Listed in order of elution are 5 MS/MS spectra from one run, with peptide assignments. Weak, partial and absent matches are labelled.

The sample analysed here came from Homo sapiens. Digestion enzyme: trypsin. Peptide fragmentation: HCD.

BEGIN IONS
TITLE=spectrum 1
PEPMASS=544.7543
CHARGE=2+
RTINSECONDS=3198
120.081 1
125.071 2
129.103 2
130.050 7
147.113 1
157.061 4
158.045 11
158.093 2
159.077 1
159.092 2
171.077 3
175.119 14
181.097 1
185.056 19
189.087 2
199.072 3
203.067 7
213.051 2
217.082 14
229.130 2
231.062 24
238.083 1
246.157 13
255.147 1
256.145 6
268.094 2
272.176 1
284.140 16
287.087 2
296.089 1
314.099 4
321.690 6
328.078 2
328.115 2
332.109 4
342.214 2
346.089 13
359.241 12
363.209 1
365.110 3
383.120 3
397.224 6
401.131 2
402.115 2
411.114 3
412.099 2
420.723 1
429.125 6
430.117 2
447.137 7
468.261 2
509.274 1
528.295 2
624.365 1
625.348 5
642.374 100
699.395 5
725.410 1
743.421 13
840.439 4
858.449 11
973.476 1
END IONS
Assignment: N[+0.9840]DDTPWIAR (confidence 0.99)
Chemical formula: C47H69N13O17; Precursor mass error: +0.6 ppm; Order not fixed by the main ion series: P5-W6
Explained peaks:
y5: 642.374
b2: 231.062
int. PW: 284.140
int. DT: 217.082
y1: 175.119
y2: 246.157
b3: 346.089
y6: 743.421
y3: 359.241
y7: 858.449
b4: 447.137
a2: 203.067
b4-18: 429.125
int. PWI: 397.224
int. PW-28: 256.145
y5(2+): 321.690
y5-17: 625.348
y7-18: 840.439
int. DDT: 332.109
int. DDT-18: 314.099
int. DT-18: 199.072
y2-17: 229.130
int. PWIA: 468.261
b3-18: 328.078
int. DT-28: 189.087
y1-17: 158.093
y3-17: 342.214
imm(W): 159.092
b2-18: 213.051
y4-17: 528.295
y7-18(2+): 420.723
y8: 973.476
y6-18(2+): 363.209
y6-18: 725.410

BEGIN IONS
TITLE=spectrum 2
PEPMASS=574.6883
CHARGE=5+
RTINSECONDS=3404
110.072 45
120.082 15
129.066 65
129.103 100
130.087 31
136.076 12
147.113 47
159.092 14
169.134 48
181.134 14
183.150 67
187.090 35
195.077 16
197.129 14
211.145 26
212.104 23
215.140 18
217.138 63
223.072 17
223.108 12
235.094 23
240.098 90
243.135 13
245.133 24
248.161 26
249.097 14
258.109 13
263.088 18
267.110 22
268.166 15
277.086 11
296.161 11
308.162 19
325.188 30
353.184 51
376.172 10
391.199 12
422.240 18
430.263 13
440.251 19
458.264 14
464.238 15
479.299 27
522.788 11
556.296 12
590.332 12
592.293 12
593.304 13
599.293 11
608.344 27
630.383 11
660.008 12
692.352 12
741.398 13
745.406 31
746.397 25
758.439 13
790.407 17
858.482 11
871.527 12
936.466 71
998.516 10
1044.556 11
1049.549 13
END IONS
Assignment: EQIMMLEHTQKVQNDWLHEGFKK (confidence 0.90)
Chemical formula: C127H197N35O37S2; Precursor mass error: +0.0 ppm; Order not fixed by the main ion series: E1-Q2, I3-M5, L6-D15, G20-K22
Explained peaks:
y1-18: 129.103
b2-18: 240.098
b3-18: 353.184
y1: 147.113
imm(H): 110.072
y1-17: 130.087
y6: 745.406
y5: 608.344
y4: 479.299
y18(3+): 746.397
imm(F): 120.082
imm(W): 159.092
b2: 258.109
y5-18: 590.332
y11-18(2+): 692.352
y7: 858.482
y8(2+): 522.788
y8: 1044.556
y5-17(2+): 296.161
int. IMM: 376.172
Likely interfering peptide: PLGSTVQSETK (2+), giving b2 211.145, y2 248.161, b3 268.166, y4 464.238, y5 592.293, y9 936.466, y10 1049.549

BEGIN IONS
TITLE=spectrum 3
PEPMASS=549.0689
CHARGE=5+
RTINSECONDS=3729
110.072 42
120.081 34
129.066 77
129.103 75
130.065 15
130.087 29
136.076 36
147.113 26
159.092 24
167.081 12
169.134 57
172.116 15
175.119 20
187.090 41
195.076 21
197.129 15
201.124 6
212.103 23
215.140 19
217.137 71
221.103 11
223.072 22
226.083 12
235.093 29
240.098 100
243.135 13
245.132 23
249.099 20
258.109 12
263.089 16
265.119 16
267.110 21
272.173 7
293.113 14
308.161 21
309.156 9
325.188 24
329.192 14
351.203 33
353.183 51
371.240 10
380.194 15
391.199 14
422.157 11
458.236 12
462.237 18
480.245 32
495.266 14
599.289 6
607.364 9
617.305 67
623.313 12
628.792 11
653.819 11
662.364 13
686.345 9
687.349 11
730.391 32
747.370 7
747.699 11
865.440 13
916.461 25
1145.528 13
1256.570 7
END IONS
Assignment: EQIMMLEHTQKVQNDWLHEGFK (confidence 0.90)
Chemical formula: C121H185N33O36S2; Precursor mass error: -0.7 ppm; Order not fixed by the main ion series: E1-Q2, I3-M4, M5-H8, T9-Q13, N14-D15, G20-F21
Explained peaks:
b2-18: 240.098
y1-18: 129.103
y5: 617.305
b3-18: 353.183
imm(H): 110.072
imm(F): 120.081
y3: 351.203
y6: 730.391
y4: 480.245
y1-17: 130.087
y1: 147.113
y7: 916.461
imm(W): 159.092
y4-18: 462.237
int. LEH: 380.194
int. HTQK: 495.266
y14(2+): 865.440
y9: 1145.528
b2: 258.109
y10-17(2+): 628.792
y18(3+) iso1: 747.699
y5(2+): 309.156
y18(3+): 747.370
y10-17: 1256.570
y5-18: 599.289

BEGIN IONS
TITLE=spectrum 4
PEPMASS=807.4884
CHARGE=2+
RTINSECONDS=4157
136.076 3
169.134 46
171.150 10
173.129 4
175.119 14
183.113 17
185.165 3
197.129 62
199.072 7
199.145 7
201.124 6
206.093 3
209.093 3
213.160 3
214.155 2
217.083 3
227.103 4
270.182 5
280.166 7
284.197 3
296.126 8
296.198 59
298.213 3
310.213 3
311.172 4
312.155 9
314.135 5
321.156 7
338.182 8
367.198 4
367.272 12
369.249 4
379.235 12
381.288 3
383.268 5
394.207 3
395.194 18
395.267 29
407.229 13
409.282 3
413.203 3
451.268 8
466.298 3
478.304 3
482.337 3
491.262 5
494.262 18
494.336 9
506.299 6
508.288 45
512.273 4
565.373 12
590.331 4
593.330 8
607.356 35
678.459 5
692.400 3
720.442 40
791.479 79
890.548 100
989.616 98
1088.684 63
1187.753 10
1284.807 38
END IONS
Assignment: ISQ[+0.9840]PVVVVAIVGLYR (confidence 0.60); ISQPVVVVAIVGLYR as its M+1 isotope (confidence 0.40)
Deamidation and a 13C precursor both add about 1 Da.
Explained peaks (first sequence):
y8: 890.548
y9: 989.616
y7: 791.479
y10: 1088.684
int. PV: 197.129
int. PVV: 296.198
int. PV-28: 169.134
y4: 508.288
y6: 720.442
y12: 1284.807
y5: 607.356
int. PVVV: 395.267
b2-18: 183.113
y1: 175.119
int. PVVVVA: 565.373
y11: 1187.753
int. VV-28: 171.150
int. PVVVV: 494.336
b3-18: 312.155
y2: 338.182
int. SQ[+0.9840]P-18: 296.126
y3: 451.268
y2-17: 321.156
int. SQ[+0.9840]-18: 199.072
int. VV: 199.145
b2: 201.124
int. VVA: 270.182
int. SQ[+0.9840]P: 314.135
y4-17: 491.262
int. VVAI: 383.268
a2: 173.129
y5-17: 590.331
int. VVVA: 369.249
int. Q[+0.9840]P: 227.103
int. VVV: 298.213
imm(Y): 136.076
int. SQ[+0.9840]PV: 413.203
int. SQ[+0.9840]: 217.083
int. IV-28: 185.165
int. IV: 213.160
int. VAI: 284.197

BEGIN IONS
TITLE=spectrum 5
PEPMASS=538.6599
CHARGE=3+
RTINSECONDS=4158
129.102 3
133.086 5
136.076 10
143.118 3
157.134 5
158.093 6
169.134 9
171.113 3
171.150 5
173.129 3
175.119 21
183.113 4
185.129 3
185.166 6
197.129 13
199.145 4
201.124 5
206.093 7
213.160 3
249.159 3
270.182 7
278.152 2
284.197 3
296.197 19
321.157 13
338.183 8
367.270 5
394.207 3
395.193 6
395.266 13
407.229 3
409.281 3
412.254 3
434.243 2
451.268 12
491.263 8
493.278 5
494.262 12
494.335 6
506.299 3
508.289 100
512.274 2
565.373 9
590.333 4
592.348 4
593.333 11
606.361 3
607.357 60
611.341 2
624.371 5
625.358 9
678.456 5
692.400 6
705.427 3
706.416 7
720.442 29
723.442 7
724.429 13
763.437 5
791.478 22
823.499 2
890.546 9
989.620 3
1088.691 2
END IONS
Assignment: ISQ[+0.9840]PVVVVAIVGLYR (confidence 0.98)
Chemical formula: C76H128N18O20; Precursor mass error: +1.6 ppm; Order not fixed by the main ion series: I1-S2, Q3-V5
Explained peaks:
y4: 508.289
y5: 607.357
y6: 720.442
y7: 791.478
y1: 175.119
int. PVV: 296.197
int. PV: 197.129
int. PVVV: 395.266
y2-17: 321.157
b7: 724.429
y3: 451.268
imm(Y): 136.076
int. PV-28: 169.134
y8: 890.546
int. PVVVVA: 565.373
b6: 625.358
y2: 338.183
y4-17: 491.263
int. VVA: 270.182
b7-18: 706.416
int. PVVVV: 494.335
int. IV-28: 185.166
y1-17: 158.093
int. AI-28: 157.134
int. VV-28: 171.150
b2: 201.124
int. VV: 199.145
y5-17: 590.333
b2-18: 183.113
y9: 989.620
int. VA: 171.113
int. IV: 213.160
int. AI: 185.129
int. VAI: 284.197
int. VA-28: 143.118
a2: 173.129
y10: 1088.691
y3-17: 434.243
b8: 823.499